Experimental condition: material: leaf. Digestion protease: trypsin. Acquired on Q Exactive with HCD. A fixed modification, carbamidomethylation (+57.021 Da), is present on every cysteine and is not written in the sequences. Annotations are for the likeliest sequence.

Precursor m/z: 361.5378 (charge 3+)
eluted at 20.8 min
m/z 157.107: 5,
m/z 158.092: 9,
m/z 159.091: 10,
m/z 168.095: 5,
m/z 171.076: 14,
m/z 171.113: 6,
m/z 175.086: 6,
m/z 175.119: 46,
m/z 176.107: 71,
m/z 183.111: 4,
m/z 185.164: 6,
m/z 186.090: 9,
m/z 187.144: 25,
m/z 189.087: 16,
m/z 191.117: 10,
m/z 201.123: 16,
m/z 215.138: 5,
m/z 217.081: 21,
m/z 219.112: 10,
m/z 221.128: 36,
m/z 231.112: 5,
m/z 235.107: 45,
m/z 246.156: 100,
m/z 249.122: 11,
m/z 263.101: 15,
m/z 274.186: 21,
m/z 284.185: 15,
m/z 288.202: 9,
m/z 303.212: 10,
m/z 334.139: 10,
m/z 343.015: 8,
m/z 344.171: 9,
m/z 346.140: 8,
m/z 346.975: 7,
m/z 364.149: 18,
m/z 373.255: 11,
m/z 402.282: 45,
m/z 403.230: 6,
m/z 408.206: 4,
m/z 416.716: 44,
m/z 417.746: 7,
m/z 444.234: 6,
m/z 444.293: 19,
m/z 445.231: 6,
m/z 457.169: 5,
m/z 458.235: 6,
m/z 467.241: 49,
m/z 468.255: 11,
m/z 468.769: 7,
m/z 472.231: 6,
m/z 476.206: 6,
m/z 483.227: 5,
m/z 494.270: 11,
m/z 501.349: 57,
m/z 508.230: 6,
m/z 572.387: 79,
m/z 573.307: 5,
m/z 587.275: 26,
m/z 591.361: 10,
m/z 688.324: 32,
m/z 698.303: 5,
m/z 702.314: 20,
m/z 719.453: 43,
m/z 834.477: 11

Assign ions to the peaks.
221.13 [a2], 231.11 [b2-H2O], 249.12 [b2], 303.21 [y2], 334.14 [internal-DFA], 346.14 [b3-H2O], 364.15 [b3], 402.28 [y3], 417.75 [y7^2], 501.35 [y4], 572.39 [y5], 719.45 [y6], 834.48 [y7]

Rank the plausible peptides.
FTDFAVVRK, 0.99

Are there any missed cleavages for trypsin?
Yes; the enzyme missed 1, after R8.

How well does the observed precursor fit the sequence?
The calculated m/z is 361.5380, so the error is -0.4 ppm.

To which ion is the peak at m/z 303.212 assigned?
The ion y2 accounts for m/z 303.212: the last 2 residues (RK), charge 1+.

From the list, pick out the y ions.
y2, y3, y4, y5, y6 and y7.